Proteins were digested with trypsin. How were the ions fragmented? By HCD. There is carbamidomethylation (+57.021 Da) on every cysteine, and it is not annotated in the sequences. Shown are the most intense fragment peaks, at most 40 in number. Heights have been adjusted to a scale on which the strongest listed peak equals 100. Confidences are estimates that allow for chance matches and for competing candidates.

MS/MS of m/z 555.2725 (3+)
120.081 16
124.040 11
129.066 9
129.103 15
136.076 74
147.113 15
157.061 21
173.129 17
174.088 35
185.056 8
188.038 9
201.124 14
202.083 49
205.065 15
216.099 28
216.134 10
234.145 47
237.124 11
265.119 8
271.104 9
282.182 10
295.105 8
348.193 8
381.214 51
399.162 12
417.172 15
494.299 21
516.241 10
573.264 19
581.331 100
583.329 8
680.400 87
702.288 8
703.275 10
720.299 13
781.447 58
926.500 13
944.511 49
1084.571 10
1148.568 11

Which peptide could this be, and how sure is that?
NSSQVGM[+15.9949]YTVSLFSK (prob. 99%)

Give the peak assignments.
y5 581.331
y6 680.400
Y immonium 136.076
y7 781.447
y3 381.214
b2 202.083
y8 944.511
y2 234.145
a2 174.088
int(SQ) 216.099
y4 494.299
b6 573.264
int(TV-CO) 173.129
F immonium 120.081
y1-H2O 129.103
int(GM[+15.9949]) 205.065
b4 417.172
y1 147.113
int(TV) 201.124
y8-H2O 926.500
b7 720.299
b4-H2O 399.162
y10 1148.568
int(YT-CO) 237.124
y10-CH4SO 1084.571
b5 516.241
b7-NH3 703.275
y2-H2O 216.134
b3-H2O 271.104
b7-H2O 702.288
b2-NH3 185.056
int(YT) 265.119
int(SLF) 348.193

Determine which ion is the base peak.
Assignment for m/z 581.331: y5, i.e. the last 5 residues (SLFSK), charge 1+.

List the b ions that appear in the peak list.
b2, b4, b5, b6 and b7.